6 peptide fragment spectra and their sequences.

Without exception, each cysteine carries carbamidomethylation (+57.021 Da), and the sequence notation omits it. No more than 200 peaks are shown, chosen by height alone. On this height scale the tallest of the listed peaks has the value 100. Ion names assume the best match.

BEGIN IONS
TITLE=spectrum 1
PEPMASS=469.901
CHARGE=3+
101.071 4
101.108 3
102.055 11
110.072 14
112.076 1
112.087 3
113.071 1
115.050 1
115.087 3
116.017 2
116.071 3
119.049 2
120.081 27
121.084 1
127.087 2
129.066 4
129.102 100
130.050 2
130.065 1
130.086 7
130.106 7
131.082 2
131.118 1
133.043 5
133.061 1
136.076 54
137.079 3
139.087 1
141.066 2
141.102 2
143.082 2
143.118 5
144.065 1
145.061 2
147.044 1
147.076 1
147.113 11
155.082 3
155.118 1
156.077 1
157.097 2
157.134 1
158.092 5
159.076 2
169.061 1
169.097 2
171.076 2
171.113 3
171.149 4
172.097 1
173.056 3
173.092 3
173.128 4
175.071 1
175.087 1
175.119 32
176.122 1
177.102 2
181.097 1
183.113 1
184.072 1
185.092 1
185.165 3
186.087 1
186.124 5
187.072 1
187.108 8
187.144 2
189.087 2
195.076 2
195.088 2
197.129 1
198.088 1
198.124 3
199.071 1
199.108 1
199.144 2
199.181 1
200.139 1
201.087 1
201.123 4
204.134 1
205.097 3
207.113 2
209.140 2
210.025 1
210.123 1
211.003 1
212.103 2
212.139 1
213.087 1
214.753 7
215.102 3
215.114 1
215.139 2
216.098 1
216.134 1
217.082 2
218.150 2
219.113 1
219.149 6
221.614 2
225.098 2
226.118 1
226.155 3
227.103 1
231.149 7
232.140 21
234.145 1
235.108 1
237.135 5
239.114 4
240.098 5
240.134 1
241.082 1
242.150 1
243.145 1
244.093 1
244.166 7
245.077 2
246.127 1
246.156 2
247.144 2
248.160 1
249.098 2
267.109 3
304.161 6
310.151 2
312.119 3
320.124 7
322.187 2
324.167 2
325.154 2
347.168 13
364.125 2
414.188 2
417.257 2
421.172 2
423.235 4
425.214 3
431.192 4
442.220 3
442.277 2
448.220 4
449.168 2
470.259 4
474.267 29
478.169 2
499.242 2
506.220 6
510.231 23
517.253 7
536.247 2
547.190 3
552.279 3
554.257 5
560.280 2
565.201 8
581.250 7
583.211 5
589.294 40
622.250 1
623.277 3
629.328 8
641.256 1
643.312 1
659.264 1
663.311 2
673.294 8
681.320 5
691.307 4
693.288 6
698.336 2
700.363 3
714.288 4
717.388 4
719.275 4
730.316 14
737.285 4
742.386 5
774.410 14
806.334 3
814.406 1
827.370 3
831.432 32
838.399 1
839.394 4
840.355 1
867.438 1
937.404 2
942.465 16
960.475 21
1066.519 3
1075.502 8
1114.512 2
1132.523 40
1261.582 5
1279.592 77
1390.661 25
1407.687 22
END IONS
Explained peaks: 175.119 y1 +R, 304.161 y2 +E, 474.267 y4 +GL, 589.294 y5 +D, 717.388 y6 +K, 774.410 y7 +G, 831.432 y8 +G, 960.475 y9 +E, 1075.502 y10 +D, 1132.523 y11 +G, 1279.592 y12 +F, 448.220 b4, 691.307 b7 +EGG, 158.092 y1-NH3, 700.363 y6-NH3, 814.406 y8-NH3, 942.465 y9-H2O, 1114.512 y11-H2O, 1261.582 y12-H2O, 431.192 b4-NH3, 216.098 b4-NH3^2+, 673.294 b7-H2O, 101.108 a1, 663.311 a7, 1407.687 parent, 115.050 internal-GG, 143.118 internal-GL-CO, 145.061 internal-GD-CO, 159.076 internal-EG-CO, 169.061 internal-EG-H2O, 171.113 internal-GL, 173.056 internal-GD, 177.102 internal-FG-CO, 186.124 internal-GK, 187.072 internal-EG, 205.097 internal-FG, 217.082 internal-DE-CO, 243.145 internal-GGK, 244.093 internal-EGG, 245.077 internal-DE, 320.124 internal-FGD, 449.168 internal-FGDE, 102.055 immonium E, 112.087 immonium R-NH3, 120.081 immonium F, 121.084 immonium F isotope, 176.122 y1 isotope
Top candidate: KFGDEGGKDGLER
Conf.: 99%

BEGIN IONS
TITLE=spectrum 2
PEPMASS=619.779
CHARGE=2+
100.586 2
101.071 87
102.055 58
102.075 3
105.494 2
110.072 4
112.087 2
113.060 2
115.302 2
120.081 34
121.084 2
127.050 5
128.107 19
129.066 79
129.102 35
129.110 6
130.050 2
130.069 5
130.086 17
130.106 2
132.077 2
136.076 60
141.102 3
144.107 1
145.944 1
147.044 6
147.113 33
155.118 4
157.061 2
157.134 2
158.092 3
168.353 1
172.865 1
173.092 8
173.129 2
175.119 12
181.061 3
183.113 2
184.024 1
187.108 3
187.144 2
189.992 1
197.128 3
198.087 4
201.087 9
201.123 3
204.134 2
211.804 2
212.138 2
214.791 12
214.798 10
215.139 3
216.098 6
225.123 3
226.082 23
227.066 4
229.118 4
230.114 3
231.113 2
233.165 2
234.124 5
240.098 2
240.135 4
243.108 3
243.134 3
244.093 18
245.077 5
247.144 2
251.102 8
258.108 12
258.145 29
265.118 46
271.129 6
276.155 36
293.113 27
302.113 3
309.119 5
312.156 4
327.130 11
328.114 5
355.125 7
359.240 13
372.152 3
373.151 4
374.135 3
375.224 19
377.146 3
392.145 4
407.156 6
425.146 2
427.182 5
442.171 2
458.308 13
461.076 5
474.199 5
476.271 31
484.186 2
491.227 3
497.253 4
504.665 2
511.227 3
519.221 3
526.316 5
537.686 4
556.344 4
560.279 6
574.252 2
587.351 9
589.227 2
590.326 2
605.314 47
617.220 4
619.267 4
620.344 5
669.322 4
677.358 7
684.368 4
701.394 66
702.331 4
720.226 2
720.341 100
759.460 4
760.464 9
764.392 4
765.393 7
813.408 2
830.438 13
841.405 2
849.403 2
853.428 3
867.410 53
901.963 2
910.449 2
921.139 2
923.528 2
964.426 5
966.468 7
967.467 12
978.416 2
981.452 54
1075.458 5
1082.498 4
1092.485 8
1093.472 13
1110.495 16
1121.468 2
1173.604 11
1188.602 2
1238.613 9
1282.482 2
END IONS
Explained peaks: 147.113 y1 +K, 276.155 y2 +E, 375.224 y3 +V, 476.271 y4 +T, 605.314 y5 +E, 720.341 y6 +D, 867.410 y7 +F, 981.452 y8 +N, 491.227 y8^2+, 1110.495 y9 +E, 129.066 b2 +GA, 258.108 b3 +E, 372.152 b4 +N, 519.221 b5 +F, 129.102 y1-H2O, 130.086 y1-NH3, 258.145 y2-H2O, 702.331 y6-H2O, 849.403 y7-H2O, 964.426 y8-NH3, 1092.485 y9-H2O, 1093.472 y9-NH3, 240.098 b3-H2O, 355.125 b4-NH3, 617.220 b6-NH3, 101.071 a2, 230.114 a3, 173.092 internal-AE-CO, 173.129 internal-TV-CO, 183.113 internal-TV-H2O, 201.087 internal-AE, 201.123 internal-TV, 216.098 internal-EN-CO, 226.082 internal-EN-H2O, 227.066 internal-DE-H2O, 229.118 internal-VE, 244.093 internal-EN, 245.077 internal-DE, 374.135 internal-FDE-H2O, 377.146 internal-NFD, 392.145 internal-FDE, 102.055 immonium E, 120.081 immonium F, 102.075 a2 isotope, 121.084 immonium F isotope
Top candidate: GAENFDETVEK
Conf.: 99%

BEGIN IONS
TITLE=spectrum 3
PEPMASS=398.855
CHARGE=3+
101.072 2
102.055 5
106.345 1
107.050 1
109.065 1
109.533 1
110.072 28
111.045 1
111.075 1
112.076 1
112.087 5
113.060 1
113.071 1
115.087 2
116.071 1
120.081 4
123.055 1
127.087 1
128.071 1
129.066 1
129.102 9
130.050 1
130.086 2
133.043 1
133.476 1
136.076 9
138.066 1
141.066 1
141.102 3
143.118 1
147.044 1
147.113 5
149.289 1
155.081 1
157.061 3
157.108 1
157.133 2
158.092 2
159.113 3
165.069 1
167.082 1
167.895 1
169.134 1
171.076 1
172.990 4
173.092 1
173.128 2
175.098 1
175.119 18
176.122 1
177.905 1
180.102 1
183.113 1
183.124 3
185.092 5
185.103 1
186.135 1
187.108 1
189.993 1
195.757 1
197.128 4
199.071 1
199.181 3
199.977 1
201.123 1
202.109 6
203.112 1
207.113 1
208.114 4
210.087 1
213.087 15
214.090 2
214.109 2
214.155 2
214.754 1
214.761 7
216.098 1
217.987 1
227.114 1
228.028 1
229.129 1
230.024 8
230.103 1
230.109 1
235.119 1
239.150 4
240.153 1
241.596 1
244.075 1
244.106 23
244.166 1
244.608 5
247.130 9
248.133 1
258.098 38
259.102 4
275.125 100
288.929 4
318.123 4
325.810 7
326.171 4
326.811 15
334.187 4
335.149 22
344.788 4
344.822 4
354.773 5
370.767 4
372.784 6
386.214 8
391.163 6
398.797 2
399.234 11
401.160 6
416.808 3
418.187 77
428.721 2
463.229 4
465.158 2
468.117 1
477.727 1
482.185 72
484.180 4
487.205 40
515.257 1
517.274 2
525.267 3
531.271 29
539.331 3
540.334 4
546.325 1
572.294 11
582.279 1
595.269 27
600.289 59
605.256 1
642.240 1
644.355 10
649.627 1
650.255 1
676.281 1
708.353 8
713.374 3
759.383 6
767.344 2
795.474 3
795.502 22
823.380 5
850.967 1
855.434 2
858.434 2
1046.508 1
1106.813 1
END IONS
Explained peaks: 175.119 y1 +R, 335.149 y2 +C, 482.185 y3 +M(+15.99), 241.596 y3^2+, 595.269 y4 +I, 708.353 y5 +L, 823.380 y6 +D, 275.125 b2 +HH, 138.066 b2^2+, 487.205 b4 +PD, 244.106 b4^2+, 600.289 b5 +L, 713.374 b6 +I, 157.108 y1-H2O, 158.092 y1-NH3, 318.123 y2-NH3, 418.187 y3-CH4SO, 465.158 y3-NH3, 531.271 y4-CH4SO, 644.355 y5-CH4SO, 759.383 y6-CH4SO, 582.279 b5-H2O, 247.130 a2, 572.294 a5, 185.092 internal-PD-CO, 213.087 internal-PD, 235.119 internal-HP, 326.171 internal-PDL, 463.229 internal-HPDL, 110.072 immonium H, 112.087 immonium R-NH3, 133.043 immonium C(cam), 111.075 immonium H isotope, 176.122 y1 isotope, 214.090 internal-PD isotope, 244.608 b4^2+ isotope, 248.133 a2 isotope
Top candidate: HHPDLIM(+15.99)CR
Conf.: 99%

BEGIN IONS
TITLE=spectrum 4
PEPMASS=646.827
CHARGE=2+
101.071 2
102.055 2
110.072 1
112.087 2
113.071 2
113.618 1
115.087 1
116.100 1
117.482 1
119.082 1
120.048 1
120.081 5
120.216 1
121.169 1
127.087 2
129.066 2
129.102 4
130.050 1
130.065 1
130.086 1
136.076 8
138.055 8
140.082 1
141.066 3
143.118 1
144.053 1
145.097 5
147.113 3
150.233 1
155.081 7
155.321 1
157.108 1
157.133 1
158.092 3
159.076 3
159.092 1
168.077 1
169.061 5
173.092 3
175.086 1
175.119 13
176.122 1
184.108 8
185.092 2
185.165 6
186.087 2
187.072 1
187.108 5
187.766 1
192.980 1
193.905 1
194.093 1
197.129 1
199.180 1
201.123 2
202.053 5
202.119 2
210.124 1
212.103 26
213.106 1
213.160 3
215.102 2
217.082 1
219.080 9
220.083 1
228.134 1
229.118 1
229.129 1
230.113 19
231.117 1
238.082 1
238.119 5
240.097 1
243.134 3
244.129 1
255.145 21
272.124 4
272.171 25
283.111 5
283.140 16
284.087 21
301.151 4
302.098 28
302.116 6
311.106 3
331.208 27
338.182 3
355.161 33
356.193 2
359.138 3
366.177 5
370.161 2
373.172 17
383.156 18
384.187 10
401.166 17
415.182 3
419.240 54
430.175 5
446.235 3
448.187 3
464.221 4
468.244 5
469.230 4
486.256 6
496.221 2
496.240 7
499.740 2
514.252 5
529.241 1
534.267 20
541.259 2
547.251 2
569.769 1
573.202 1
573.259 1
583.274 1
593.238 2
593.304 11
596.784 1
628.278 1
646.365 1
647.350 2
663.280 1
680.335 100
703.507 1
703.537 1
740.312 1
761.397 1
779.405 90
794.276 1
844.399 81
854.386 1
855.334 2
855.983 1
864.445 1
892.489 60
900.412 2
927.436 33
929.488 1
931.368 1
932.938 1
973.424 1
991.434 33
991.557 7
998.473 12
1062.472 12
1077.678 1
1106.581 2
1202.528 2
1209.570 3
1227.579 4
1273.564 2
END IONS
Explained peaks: 175.119 y1 +R, 331.208 y3 +GV, 446.235 y4 +D, 593.304 y5 +F, 680.335 y6 +S, 779.405 y7 +V, 892.489 y8 +I, 991.557 y9 +V, 1106.581 y10 +D, 187.072 b2 +EG, 302.098 b3 +D, 401.166 b4 +V, 514.252 b5 +I, 157.108 y1-H2O, 158.092 y1-NH3, 761.397 y7-H2O, 169.061 b2-H2O, 284.087 b3-H2O, 383.156 b4-H2O, 496.240 b5-H2O, 102.055 a1, 159.076 a2, 373.172 a4, 486.256 a5, 185.165 internal-VI-CO, 187.108 internal-VS, 213.160 internal-VI, 215.102 internal-DV, 272.124 internal-GDV, 112.087 immonium R-NH3, 120.081 immonium F, 176.122 y1 isotope
Top candidate: EGDVIVSFDGVR
Conf.: 99%

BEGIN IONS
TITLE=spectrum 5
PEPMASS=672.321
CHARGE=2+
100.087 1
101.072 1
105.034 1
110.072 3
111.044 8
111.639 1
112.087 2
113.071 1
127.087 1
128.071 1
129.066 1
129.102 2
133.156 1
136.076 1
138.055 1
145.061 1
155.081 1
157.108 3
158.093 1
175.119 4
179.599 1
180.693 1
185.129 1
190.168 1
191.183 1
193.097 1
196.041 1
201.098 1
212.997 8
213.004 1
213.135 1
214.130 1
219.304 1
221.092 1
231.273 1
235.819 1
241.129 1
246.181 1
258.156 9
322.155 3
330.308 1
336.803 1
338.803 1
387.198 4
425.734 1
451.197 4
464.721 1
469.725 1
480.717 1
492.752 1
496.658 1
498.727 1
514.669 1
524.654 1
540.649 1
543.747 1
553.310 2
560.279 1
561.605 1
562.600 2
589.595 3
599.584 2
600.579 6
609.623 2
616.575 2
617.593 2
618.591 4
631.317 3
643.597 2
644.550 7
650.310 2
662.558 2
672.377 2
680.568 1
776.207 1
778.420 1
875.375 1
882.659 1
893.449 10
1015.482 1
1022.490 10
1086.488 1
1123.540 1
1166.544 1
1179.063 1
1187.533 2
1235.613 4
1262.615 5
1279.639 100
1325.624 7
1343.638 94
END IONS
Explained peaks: 175.119 y1 +R, 322.155 y2 +M(+15.99), 451.197 y3 +E, 1086.488 y9, 543.747 y9^2+, 1187.533 y10 +T, 258.156 b2 +RT, 553.310 b5 +PPT, 778.420 b7 +PQ, 893.449 b8 +D, 1022.490 b9 +E, 157.108 y1-H2O, 158.093 y1-NH3, 387.198 y3-CH4SO, 1123.540 y10-CH4SO, 241.129 b2-NH3, 1343.638 parent, 101.072 immonium Q, 112.087 immonium R-NH3
Top candidate: RTPPTPQDEM(+15.99)R
Conf.: 90%

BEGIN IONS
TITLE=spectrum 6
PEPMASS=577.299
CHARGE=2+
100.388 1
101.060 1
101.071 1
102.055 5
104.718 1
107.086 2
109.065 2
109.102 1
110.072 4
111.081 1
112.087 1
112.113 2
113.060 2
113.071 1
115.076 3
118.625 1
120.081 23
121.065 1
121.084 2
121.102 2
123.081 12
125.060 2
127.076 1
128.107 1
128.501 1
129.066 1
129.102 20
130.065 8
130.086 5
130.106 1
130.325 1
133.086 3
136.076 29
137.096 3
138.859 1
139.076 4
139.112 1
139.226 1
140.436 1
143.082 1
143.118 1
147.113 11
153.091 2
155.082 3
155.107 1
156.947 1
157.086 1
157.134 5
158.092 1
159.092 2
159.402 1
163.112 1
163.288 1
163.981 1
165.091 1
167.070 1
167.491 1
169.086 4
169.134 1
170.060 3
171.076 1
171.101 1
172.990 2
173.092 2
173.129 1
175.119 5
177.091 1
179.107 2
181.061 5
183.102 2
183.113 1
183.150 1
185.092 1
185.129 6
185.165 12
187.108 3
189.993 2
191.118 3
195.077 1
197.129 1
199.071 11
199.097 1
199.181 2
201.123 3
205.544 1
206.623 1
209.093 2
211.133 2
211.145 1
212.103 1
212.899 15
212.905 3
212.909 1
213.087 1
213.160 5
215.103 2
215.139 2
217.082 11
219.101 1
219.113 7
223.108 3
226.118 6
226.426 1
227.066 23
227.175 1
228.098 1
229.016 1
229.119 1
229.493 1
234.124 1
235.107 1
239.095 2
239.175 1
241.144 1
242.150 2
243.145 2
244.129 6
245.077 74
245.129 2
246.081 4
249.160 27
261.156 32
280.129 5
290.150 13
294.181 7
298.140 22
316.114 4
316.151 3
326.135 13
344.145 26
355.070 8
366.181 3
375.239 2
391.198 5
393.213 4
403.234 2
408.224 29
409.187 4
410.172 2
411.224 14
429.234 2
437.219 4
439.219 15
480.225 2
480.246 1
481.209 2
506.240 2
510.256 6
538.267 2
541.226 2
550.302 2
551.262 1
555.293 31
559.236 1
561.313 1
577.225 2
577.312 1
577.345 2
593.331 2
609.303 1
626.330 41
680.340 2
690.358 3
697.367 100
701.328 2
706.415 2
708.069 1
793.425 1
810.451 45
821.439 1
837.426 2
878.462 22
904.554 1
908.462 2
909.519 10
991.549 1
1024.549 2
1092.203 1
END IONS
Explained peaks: 147.113 y1 +K, 261.156 y2 +N, 408.224 y3 +F, 555.293 y4 +F, 626.330 y5 +A, 697.367 y6 +A, 810.451 y7 +I, 909.519 y8 +V, 1024.549 y9 +D, 245.077 b2 +ED, 344.145 b3 +V, 129.102 y1-H2O, 130.086 y1-NH3, 243.145 y2-H2O, 244.129 y2-NH3, 391.198 y3-NH3, 538.267 y4-NH3, 609.303 y5-NH3, 680.340 y6-NH3, 793.425 y7-NH3, 227.066 b2-H2O, 326.135 b3-H2O, 439.219 b4-H2O, 510.256 b5-H2O, 102.055 a1, 217.082 a2, 316.151 a3, 143.082 internal-AA, 157.134 internal-IA-CO, 185.129 internal-IA, 185.165 internal-VI-CO, 187.108 internal-DV-CO, 191.118 internal-AF-CO, 213.160 internal-VI, 215.103 internal-DV, 219.113 internal-AF, 290.150 internal-AAF, 366.181 internal-AFF, 403.234 internal-IAAF, 409.187 internal-FFN, 437.219 internal-AAFF, 480.225 internal-AFFN, 120.081 immonium F, 121.084 immonium F isotope, 130.106 y1-H2O isotope, 246.081 b2 isotope
Top candidate: EDVIAAFFNK
Conf.: 99%

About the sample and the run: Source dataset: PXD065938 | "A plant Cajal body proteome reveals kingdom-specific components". The sample analysed here came from Nicotiana benthamiana. Proteins were subjected to digestion with trypsin. Multiply charged fragments may be listed at their singly charged m/z, since the data were charge-deconvoluted.